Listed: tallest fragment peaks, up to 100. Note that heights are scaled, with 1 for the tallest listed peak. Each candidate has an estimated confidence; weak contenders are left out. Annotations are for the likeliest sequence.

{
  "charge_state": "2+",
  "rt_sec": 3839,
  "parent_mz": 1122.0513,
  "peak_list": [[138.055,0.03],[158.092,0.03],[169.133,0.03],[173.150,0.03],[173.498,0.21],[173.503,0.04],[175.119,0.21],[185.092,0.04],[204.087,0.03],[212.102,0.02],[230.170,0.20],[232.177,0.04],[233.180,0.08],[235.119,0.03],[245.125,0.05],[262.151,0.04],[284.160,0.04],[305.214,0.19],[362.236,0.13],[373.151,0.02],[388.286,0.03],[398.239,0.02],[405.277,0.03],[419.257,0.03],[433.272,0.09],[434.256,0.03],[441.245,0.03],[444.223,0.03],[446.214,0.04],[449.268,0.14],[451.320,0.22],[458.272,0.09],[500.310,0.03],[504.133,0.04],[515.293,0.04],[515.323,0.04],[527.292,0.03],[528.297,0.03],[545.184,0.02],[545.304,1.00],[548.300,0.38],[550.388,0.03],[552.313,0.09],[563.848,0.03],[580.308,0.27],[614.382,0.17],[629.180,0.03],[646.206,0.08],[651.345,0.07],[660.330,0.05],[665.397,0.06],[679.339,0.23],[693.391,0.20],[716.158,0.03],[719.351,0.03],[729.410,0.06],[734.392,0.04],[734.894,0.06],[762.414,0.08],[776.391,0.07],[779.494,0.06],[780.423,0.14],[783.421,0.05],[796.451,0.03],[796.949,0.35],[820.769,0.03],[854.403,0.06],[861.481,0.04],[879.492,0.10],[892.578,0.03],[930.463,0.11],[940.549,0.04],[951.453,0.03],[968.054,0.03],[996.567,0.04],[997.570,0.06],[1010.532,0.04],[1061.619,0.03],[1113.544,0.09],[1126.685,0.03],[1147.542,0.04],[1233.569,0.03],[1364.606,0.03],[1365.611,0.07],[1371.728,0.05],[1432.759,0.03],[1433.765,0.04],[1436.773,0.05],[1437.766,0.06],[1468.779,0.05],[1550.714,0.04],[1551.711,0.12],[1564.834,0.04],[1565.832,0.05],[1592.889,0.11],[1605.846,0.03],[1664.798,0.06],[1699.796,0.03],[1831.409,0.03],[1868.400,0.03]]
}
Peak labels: 175.119 y1 +R; 262.151 y2 +S; 458.272 y4 +PV; 545.304 y5 +S; 660.330 y6 +D; 930.463 y9 +GNV; 1233.569 y12 +SSE; 1364.606 y13 +M; 1550.714 y15 +SV; 362.236 b1 +[+304.2071]-G; 449.268 b2 +S; 580.308 b3 +M; 693.391 b4 +I; 780.423 b5 +S; 879.492 b6 +V; 1010.532 b7 +M; 158.092 y1-NH3; 245.125 y2-NH3; 441.245 y4-NH3; 527.292 y5-H2O; 762.414 b5-H2O; 861.481 b6-H2O; 552.313 a3; 665.397 a4; 1113.544 prec-NH3++; 284.160 int SPV; 305.214 tag ion
Best match: [+304.2071]-GSMISVMSSEGNVDSPVSR
How sure: firm
Lower-ranked matches: none in contention
Modifications: a TMTpro tag on the N-terminus | Formula: C85[13C]7H156N24[15N]2O34S2 | Monoisotopic mass: 2242.0894 Da | Precursor mass error: -0.6 ppm | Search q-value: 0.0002 | Source protein: Neurofibromin (Nf1, P97526) | Protein positions: 877-895 | Organism: Rattus norvegicus

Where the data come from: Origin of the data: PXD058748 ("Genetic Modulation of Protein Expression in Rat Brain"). Taxon: Rattus norvegicus. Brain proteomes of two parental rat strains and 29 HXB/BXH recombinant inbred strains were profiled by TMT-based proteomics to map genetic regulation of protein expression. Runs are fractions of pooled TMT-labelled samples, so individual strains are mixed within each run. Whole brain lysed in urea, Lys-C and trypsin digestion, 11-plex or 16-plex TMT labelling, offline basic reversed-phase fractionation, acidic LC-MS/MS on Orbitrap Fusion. The enzyme used for digestion was trypsin. Instrument: Orbitrap Fusion; fragmentation: HCD.